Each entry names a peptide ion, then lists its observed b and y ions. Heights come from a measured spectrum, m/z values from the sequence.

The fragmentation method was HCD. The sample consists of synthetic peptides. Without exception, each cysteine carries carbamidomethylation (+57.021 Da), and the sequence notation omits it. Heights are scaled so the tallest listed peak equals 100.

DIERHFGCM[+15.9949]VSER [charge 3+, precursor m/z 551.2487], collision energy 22
<peaks>
mz 175.119 abund 39 <y1>
mz 229.118 abund 23 <b2>
mz 326.164 abund 22 <b5²⁺>
mz 391.194 abund 30 <y3>
mz 399.698 abund 39 <b6²⁺>
mz 428.209 abund 31 <b7²⁺>
mz 490.262 abund 32 <y4>
mz 501.213 abund 73 <y8²⁺>
mz 508.224 abund 44 <b8²⁺>
mz 514.262 abund 15 <b4>
mz 581.742 abund 30 <b9²⁺>
mz 637.297 abund 24 <y5>
mz 647.793 abund 26 <y10²⁺>
mz 651.321 abund 58 <b5>
mz 712.314 abund 100 <y11²⁺>
mz 739.314 abund 26 <b12²⁺>
mz 854.349 abund 29 <y7>
</peaks>

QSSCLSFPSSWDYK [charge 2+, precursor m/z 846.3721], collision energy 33
<peaks>
mz 147.113 abund 9 <y1>
mz 216.098 abund 12 <b2>
mz 303.130 abund 15 <b3>
mz 310.176 abund 26 <y2>
mz 425.203 abund 14 <y3>
mz 441.703 abund 1 <y7²⁺>
mz 463.161 abund 3 <b4>
mz 576.245 abund 2 <b5>
mz 611.282 abund 11 <y4>
mz 663.277 abund 1 <b6>
mz 698.314 abund 12 <y5>
mz 785.346 abund 9 <y6>
mz 882.399 abund 100 <y7>
mz 1029.468 abund 26 <y8>
mz 1116.500 abund 37 <y9>
mz 1229.584 abund 10 <y10>
mz 1389.614 abund 3 <y11>
mz 1476.646 abund 4 <y12>
mz 1563.678 abund 1 <y13>
</peaks>

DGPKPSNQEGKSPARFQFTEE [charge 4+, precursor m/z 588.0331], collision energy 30
<peaks>
mz 148.060 abund 100 <y1>
mz 173.056 abund 2 <b2>
mz 270.108 abund 2 <b3>
mz 277.103 abund 6 <y2>
mz 348.669 abund 3 <b7²⁺>
mz 378.151 abund 2 <y3>
mz 380.188 abund 3 <b11³⁺>
mz 398.203 abund 3 <b4>
mz 412.698 abund 5 <b8²⁺>
mz 477.220 abund 3 <b9²⁺>
mz 495.256 abund 1 <b5>
mz 505.731 abund 1 <b10²⁺>
mz 517.262 abund 2 <b15³⁺>
mz 566.285 abund 2 <b16³⁺>
mz 569.778 abund 2 <b11²⁺>
mz 608.971 abund 33 <b17³⁺>
mz 613.294 abund 12 <b12²⁺>
mz 657.994 abund 34 <b18³⁺>
mz 691.676 abund 37 <b19³⁺>
mz 696.331 abund 13 <b7>
mz 697.339 abund 8 <b14²⁺>
mz 726.359 abund 4 <y19³⁺>
mz 734.691 abund 41 <b20³⁺>
mz 824.390 abund 6 <b8>
mz 848.924 abund 2 <b16²⁺>
mz 912.953 abund 4 <b17²⁺>
mz 953.432 abund 8 <b9>
mz 986.487 abund 3 <b18²⁺>
mz 1010.454 abund 4 <b10>
mz 1027.484 abund 2 <y8>
</peaks>

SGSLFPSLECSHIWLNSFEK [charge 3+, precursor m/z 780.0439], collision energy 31
<peaks>
mz 145.061 abund 8 <b2>
mz 147.113 abund 9 <y1>
mz 232.093 abund 30 <b3>
mz 276.155 abund 9 <y2>
mz 345.177 abund 15 <b4>
mz 423.224 abund 8 <y3>
mz 492.245 abund 7 <b5>
mz 510.256 abund 8 <y4>
mz 624.299 abund 14 <y5>
mz 630.822 abund 1 <y10²⁺>
mz 710.838 abund 5 <y11²⁺>
mz 737.383 abund 13 <y6>
mz 775.359 abund 5 <y12²⁺>
mz 831.901 abund 10 <y13²⁺>
mz 875.417 abund 15 <y14²⁺>
mz 914.938 abund 7 <b16²⁺>
mz 923.462 abund 28 <y7>
mz 923.943 abund 100 <y15²⁺>
mz 997.477 abund 18 <y16²⁺>
mz 1036.546 abund 10 <y8>
mz 1173.605 abund 8 <y9>
mz 1260.637 abund 7 <y10>
mz 1420.668 abund 7 <y11>
mz 1549.710 abund 4 <y12>
mz 1749.827 abund 2 <y14>
</peaks>

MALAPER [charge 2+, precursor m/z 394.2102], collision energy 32
<peaks>
mz 175.119 abund 33 <y1>
mz 203.085 abund 51 <b2>
mz 236.629 abund 1 <y4²⁺>
mz 304.162 abund 2 <y2>
mz 316.169 abund 13 <b3>
mz 401.214 abund 58 <y3>
mz 472.251 abund 64 <y4>
mz 585.336 abund 100 <y5>
mz 656.373 abund 71 <y6>
</peaks>

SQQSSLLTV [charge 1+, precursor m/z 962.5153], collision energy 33
<peaks>
mz 216.098 abund 100 <b2>
mz 219.134 abund 8 <y2>
mz 344.156 abund 64 <b3>
mz 431.188 abund 23 <b4>
mz 518.221 abund 13 <b5>
mz 631.305 abund 21 <b6>
mz 744.389 abund 10 <b7>
</peaks>

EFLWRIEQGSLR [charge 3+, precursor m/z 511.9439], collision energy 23
<peaks>
mz 175.119 abund 1 <y1>
mz 277.118 abund 8 <b2>
mz 280.661 abund 4 <y5²⁺>
mz 288.203 abund 1 <y2>
mz 345.182 abund 1 <y6²⁺>
mz 375.235 abund 2 <y3>
mz 390.202 abund 1 <b3>
mz 401.725 abund 2 <y7²⁺>
mz 423.237 abund 1 <b6²⁺>
mz 432.257 abund 20 <y4>
mz 479.775 abund 62 <y8²⁺>
mz 560.315 abund 23 <y5>
mz 572.815 abund 100 <y9²⁺>
mz 629.357 abund 58 <y10²⁺>
mz 689.358 abund 9 <y6>
mz 702.891 abund 4 <y11²⁺>
mz 802.442 abund 3 <y7>
mz 845.467 abund 1 <b6>
</peaks>

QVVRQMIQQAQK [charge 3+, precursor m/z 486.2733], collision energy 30
<peaks>
mz 147.113 abund 42 <y1>
mz 228.134 abund 5 <b2>
mz 275.171 abund 20 <y2>
mz 306.185 abund 4 <b5²⁺>
mz 346.208 abund 34 <y3>
mz 474.267 abund 32 <y4>
mz 492.276 abund 12 <b8²⁺>
mz 565.809 abund 26 <y9²⁺>
mz 591.824 abund 4 <b10²⁺>
mz 602.326 abund 84 <y5>
mz 611.362 abund 5 <b5>
mz 615.343 abund 100 <y10²⁺>
mz 655.854 abund 9 <b11²⁺>
mz 664.877 abund 21 <y11²⁺>
mz 715.410 abund 33 <y6>
mz 742.403 abund 13 <b6>
mz 846.450 abund 6 <y7>
mz 855.487 abund 5 <b7>
</peaks>

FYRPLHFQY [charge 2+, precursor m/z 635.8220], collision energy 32
<peaks>
mz 182.081 abund 10 <y1>
mz 310.140 abund 11 <y2>
mz 311.139 abund 4 <b2>
mz 339.192 abund 1 <b5²⁺>
mz 407.722 abund 81 <b6²⁺>
mz 457.208 abund 3 <y3>
mz 467.240 abund 44 <b3>
mz 481.256 abund 28 <b7²⁺>
mz 545.285 abund 31 <b8²⁺>
mz 562.288 abund 1 <y8²⁺>
mz 564.293 abund 2 <b4>
mz 594.267 abund 6 <y4>
mz 677.377 abund 55 <b5>
mz 804.404 abund 5 <y6>
mz 814.436 abund 100 <b6>
mz 960.505 abund 6 <y7>
mz 961.504 abund 30 <b7>
mz 1089.563 abund 2 <b8>
mz 1123.568 abund 2 <y8>
</peaks>

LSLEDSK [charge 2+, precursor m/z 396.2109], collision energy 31
<peaks>
mz 147.113 abund 10 <y1>
mz 201.123 abund 27 <b2>
mz 234.145 abund 49 <y2>
mz 296.153 abund 2 <y5²⁺>
mz 339.669 abund 1 <y6²⁺>
mz 349.172 abund 24 <y3>
mz 478.214 abund 22 <y4>
mz 558.277 abund 1 <b5>
mz 591.298 abund 51 <y5>
mz 678.330 abund 100 <y6>
</peaks>